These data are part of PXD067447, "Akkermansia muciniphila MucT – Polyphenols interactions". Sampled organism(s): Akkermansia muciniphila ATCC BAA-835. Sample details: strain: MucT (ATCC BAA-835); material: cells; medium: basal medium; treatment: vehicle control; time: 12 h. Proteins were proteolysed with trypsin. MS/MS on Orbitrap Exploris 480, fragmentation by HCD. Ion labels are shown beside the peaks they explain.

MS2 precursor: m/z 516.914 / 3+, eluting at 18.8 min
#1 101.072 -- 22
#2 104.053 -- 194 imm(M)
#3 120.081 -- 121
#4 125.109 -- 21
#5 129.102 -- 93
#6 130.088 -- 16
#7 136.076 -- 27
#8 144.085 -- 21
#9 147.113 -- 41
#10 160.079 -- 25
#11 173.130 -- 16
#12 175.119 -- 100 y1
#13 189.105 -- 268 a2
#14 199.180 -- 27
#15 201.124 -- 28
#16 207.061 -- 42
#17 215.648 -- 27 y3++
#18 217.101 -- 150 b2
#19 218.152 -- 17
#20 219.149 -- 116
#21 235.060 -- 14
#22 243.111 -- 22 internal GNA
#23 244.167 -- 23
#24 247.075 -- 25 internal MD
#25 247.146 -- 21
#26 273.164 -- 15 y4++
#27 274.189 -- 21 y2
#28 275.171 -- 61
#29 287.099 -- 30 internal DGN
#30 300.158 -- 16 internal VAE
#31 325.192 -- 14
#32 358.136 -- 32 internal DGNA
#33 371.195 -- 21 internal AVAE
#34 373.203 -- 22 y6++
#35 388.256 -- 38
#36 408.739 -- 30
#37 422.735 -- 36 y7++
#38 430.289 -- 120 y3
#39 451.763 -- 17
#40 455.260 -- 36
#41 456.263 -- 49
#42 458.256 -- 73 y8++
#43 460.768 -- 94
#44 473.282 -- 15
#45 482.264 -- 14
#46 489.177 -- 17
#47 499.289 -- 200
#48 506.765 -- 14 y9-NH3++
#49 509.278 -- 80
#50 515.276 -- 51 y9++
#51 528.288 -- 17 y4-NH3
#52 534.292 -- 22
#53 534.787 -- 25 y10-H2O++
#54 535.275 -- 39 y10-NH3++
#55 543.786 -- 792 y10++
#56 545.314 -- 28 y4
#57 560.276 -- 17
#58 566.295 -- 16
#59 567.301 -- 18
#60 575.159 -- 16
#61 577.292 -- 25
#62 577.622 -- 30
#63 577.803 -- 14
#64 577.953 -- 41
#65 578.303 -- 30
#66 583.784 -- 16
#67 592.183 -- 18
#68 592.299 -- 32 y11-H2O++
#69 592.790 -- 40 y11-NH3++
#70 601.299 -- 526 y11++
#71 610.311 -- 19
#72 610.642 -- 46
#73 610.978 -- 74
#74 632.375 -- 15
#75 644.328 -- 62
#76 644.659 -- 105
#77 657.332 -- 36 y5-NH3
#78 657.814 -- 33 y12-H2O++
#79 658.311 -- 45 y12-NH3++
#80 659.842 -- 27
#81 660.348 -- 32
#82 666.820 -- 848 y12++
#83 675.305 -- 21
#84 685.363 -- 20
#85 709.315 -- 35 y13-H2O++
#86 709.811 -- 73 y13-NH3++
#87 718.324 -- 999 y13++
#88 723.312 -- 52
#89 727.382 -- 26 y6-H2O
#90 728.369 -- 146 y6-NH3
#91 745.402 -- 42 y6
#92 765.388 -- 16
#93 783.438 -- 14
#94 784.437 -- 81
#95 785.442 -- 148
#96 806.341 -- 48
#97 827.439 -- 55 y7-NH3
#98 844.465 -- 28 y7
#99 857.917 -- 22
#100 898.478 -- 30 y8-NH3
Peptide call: LCMDGNAVAEDRVR, 99%
Modifications: none
Elemental formula: C61H105N21O22S2
Matched intensity: 68%
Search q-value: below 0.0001
Protein: F0F1-type ATP synthase delta subunit-like protein (Amuc_0509, B2UNX7)
Organism: Akkermansia muciniphila